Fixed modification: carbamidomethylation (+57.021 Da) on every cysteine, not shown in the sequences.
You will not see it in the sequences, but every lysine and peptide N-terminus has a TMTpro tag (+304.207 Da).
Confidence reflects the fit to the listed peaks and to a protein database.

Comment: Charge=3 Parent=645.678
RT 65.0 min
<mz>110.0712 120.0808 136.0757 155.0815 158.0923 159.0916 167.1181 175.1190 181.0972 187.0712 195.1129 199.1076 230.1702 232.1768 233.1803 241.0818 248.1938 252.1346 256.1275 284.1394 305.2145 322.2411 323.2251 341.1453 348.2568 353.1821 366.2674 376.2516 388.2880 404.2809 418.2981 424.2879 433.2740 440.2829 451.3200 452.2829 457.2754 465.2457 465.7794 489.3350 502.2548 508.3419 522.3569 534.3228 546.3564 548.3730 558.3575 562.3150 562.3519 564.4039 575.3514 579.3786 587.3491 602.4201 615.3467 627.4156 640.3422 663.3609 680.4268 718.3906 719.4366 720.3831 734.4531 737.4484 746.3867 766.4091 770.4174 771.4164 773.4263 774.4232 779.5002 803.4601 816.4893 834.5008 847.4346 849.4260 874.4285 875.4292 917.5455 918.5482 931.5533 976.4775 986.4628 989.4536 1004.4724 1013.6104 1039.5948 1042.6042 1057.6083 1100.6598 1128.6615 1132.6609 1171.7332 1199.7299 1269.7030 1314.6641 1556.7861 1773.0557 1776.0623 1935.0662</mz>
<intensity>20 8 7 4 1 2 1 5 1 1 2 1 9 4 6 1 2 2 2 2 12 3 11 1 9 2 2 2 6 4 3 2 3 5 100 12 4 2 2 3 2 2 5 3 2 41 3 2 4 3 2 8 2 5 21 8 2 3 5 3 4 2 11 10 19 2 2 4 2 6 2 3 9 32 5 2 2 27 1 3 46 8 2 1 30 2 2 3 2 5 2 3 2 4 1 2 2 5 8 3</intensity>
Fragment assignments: 451.3200 y_1 | 579.3786 y_2 | 680.4268 y_3 | 737.4484 y_4 | 834.5008 y_5 | 931.5533 y_6 | 452.2829 b_1 | 615.3467 b_2 | 746.3867 b_3 | 875.4292 b_4 | 1004.4724 b_5 | 562.3519 y_2-NH3 | 719.4366 y_4-H2O | 816.4893 y_5-H2O | 457.2754 y_6-H2O++ | 986.4628 b_5-H2O | 424.2879 a_1 | 587.3491 a_2 | 718.3906 a_3 | 847.4346 a_4 | 976.4775 a_5 | 155.0815 internal PG | 167.1181 internal PP-CO | 195.1129 internal PP | 252.1346 internal PPG | 256.1275 internal PGT | 353.1821 internal PPGT | 120.0808 F immonium | 136.0757 Y immonium | 305.2145 whole tag
Match: FYMEEPPGTQK, 0.99
Modified residues: only the fixed ones
Molecular formula: C76[13C]14H137N15[15N]4O25S
Calculated monoisotopic mass: 1934.0105 Da
Explained intensity: 58%
Bond coverage: 10 of 10
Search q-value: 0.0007
From protein: 5'-3' exoribonuclease 1 (Xrn1, D4ABN8)
Residues: 737-747
Taxon: Rattus norvegicus
Neutral mass: 1934.012 Da

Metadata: Origin (species): Rattus norvegicus. Conditions of this sample: material: hippocampus; time: aged (70 weeks old at start); tmt mix: ethanol gavage and water gavage rats; fraction: 4. Protein digestion was performed with trypsin. These spectra were measured on Q Exactive HF.